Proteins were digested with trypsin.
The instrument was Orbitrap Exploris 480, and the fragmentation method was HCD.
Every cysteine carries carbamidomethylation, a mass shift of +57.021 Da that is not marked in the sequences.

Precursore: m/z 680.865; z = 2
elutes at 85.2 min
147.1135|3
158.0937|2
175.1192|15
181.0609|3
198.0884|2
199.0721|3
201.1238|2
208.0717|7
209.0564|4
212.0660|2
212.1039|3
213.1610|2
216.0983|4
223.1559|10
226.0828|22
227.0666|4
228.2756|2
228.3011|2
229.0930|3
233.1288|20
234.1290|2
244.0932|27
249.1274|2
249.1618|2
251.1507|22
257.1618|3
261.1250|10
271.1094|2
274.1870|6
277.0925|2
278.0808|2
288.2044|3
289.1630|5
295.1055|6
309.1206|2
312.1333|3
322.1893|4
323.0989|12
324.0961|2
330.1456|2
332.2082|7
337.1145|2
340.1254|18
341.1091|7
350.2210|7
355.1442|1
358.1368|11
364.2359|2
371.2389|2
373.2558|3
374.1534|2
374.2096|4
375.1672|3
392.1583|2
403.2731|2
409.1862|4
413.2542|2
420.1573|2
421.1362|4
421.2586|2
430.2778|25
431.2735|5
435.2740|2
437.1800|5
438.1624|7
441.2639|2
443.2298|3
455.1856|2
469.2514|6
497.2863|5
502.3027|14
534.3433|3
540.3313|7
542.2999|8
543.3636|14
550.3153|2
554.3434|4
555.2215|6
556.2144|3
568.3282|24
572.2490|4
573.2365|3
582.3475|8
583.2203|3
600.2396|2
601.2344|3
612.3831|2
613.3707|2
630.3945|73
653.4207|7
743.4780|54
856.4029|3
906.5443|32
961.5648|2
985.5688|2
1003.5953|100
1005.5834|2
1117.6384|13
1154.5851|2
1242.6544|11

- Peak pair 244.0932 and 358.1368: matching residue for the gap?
  It works out to 114.0436, which fits asparagine (N) (residue mass 114.0429).

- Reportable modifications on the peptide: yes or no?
  The answer is no.

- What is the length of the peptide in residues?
  Length: 12 residues.

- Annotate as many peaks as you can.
  1003.5953 y9, 630.3945 y6, 743.4780 y7, 906.5443 y8, 244.0932 b2, 430.2778 y4, 226.0828 b2-18, 233.1288 int PY-28, 340.1254 b3-18, 175.1192 y1, 502.3027 y9(2+), 543.3636 y5, 1117.6384 y10, 358.1368 b3, 261.1250 int PY, 438.1624 b4-17, 341.1091 b3-17, 274.1870 y2, 437.1800 b4-18, 374.2096 int PYL, 216.0983 a2, 227.0666 b2-17, 375.1672 int NPY, 212.1039 int NP, 373.2558 y3, 229.0930 int NN, 257.1618 y2-17, 158.0937 y1-17, 550.3153 y10-18(2+), 201.1238 int LS, 600.2396 b5-18, 455.1856 b4, 413.2542 y4-17, 612.3831 y6-18, 613.3707 y6-17

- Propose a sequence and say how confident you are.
  - ENNPYLSLGVVR (confidence 99%)

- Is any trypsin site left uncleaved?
  There are none.

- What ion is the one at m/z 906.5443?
  The ion y8 accounts for m/z 906.5443: the last 8 residues (YLSLGVVR), charge 1+.

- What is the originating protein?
  Uncharacterized protein (101739385, A0A8R2DKW3), residues 201 to 212.